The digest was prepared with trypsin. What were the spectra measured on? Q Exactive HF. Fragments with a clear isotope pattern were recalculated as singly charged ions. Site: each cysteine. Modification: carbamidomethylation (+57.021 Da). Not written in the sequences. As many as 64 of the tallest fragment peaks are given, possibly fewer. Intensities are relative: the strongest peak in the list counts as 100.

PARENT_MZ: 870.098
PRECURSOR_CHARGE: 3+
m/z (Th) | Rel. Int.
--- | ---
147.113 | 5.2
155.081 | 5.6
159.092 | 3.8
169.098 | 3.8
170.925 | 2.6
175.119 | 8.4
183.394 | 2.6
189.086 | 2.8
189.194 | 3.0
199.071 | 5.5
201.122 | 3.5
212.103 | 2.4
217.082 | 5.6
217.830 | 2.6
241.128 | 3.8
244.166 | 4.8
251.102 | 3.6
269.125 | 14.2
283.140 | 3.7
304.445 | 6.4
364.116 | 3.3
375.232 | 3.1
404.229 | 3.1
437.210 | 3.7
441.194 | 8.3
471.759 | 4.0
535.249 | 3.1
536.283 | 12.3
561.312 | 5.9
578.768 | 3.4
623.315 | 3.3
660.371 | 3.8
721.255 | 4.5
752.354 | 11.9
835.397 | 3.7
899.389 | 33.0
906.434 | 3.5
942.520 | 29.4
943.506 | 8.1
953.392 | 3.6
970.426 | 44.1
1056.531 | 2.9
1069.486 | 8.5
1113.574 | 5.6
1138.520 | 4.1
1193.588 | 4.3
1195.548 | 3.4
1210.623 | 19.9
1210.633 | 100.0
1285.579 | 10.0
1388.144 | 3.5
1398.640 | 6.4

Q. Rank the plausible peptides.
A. HGLEVSEM(+15.99)AVSELPGNPNAVWTVR
Confidence in the match: 99%
Lower-ranked matches: none

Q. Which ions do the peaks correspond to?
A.
- PG internal, 155.081
- imm(W), 159.092
- y1, 175.119
- SE-CO internal, 189.086
- SE-H2O internal, 199.071
- TV internal, 201.122
- NP internal, 212.103
- SE internal, 217.082
- PGN internal, 269.125
- PNA internal, 283.140
- SEM(+15.99) internal, 364.116
- y3, 375.232
- b4, 437.210
- b8-H2O²⁺, 441.194
- y8²⁺, 471.759
- b10²⁺, 535.249
- b5, 536.283
- y4, 561.312
- b11²⁺, 578.768
- b6, 623.315
- y5, 660.371
- b7, 752.354
- b8, 899.389
- y8, 942.520
- b9, 970.426
- b10, 1069.486
- y10, 1113.574
- b11-H2O, 1138.520
- y11-NH3, 1193.588
- y11, 1210.633
- b12, 1285.579
- b13, 1398.640